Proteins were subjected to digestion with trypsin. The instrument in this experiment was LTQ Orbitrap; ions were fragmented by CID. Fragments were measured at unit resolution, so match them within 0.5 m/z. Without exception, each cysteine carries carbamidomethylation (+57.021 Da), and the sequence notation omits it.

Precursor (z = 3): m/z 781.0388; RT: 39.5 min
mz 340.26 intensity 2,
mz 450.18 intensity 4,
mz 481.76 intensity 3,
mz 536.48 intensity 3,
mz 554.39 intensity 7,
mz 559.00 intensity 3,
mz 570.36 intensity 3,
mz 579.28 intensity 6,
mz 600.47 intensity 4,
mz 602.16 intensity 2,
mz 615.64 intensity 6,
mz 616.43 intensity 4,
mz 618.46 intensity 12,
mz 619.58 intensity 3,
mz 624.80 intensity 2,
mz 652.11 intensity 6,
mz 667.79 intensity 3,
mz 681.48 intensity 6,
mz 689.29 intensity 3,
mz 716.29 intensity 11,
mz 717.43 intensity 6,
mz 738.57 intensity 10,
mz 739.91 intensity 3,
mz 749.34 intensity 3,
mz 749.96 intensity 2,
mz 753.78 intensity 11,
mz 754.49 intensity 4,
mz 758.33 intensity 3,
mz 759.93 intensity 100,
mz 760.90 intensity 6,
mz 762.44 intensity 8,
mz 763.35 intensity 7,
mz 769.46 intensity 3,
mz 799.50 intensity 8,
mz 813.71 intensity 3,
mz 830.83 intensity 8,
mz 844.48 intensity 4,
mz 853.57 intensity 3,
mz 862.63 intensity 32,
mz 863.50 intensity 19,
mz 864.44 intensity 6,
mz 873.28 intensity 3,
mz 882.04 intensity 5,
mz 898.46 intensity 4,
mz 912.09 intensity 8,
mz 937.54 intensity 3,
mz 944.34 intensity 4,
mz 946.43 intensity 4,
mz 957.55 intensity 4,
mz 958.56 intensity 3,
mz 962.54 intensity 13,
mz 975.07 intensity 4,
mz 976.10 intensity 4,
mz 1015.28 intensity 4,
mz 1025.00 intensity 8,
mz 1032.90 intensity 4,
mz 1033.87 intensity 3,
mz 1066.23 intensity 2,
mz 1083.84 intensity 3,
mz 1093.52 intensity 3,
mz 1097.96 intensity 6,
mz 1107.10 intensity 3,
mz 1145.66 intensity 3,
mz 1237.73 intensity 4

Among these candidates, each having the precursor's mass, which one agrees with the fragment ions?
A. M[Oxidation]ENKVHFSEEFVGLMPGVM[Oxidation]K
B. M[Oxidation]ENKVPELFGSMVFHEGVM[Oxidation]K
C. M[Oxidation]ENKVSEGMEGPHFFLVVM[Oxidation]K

Result: B, M[Oxidation]ENKVPELFGSMVFHEGVM[Oxidation]K. Number of matched b and y ions: 9 for A, 23 for B and 9 for C.

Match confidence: 0.99
Assignments: 450.18 [y_4+], 579.28 [y_5+], 618.46 [b_5+], 716.29 [y_6+], 717.43 [y_6+ 13C], 844.48 [b_7+], 862.63 [y_15++], 882.04 [b_15++], 912.09 [y_16++], 957.55 [b_8+], 958.56 [b_8+ 13C], 962.54 [y_8+], 975.07 [b_17++], 1093.52 [y_9+], 1237.73 [y_11+]